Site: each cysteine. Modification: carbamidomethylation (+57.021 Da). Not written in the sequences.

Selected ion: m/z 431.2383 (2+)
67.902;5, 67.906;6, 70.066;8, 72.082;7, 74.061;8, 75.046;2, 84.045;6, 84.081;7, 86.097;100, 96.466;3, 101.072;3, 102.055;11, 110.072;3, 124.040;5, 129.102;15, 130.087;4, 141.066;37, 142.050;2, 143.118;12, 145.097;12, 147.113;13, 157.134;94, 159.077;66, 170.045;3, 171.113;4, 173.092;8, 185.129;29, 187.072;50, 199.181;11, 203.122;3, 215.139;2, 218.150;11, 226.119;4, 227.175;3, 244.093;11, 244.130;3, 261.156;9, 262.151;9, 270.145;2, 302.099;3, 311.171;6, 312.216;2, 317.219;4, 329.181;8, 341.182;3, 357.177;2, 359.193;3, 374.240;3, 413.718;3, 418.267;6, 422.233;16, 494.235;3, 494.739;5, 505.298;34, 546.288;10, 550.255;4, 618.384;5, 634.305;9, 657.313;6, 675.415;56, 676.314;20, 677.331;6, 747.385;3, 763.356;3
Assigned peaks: immonium L/I at 86.097, a2 at 159.077, b2 at 187.072, y5 at 505.298, precursor-18^2+ at 422.233, y1-18 at 129.102, y1 at 147.113, internal GI-28 at 143.118, immonium E at 102.055, b3 at 244.093, y2 at 218.150, a4 at 329.181, immonium T at 74.061, immonium V at 72.082, immonium K-17 at 84.081, y4 at 418.267, immonium E-18 at 84.045, y6 at 618.384, y3 at 317.219, y1-17 at 130.087, internal GI at 171.113, internal GIST at 359.193, b4 at 357.177
Top hit: GEGISTVAK (99%)
Chemical formula: C36H64N10O14
Mass error: +2.0 ppm
Organism: Pristionchus pacificus
Measured neutral mass: 860.462 Da
Residues whose order the peaks leave open: G1-E2

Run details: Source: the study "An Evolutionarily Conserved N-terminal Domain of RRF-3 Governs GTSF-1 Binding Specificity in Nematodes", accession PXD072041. Species listed for the study: Caenorhabditis briggsae and Pristionchus pacificus. Conditions of this sample: material: whole animals (gravid adults); genotype: wild type; treatment: IgG control (rabbit IgG); time: adult; extract: immunoprecipitation. Enzymatic digestion was performed using trypsin. Instrument = Q Exactive Plus; fragmentation = HCD.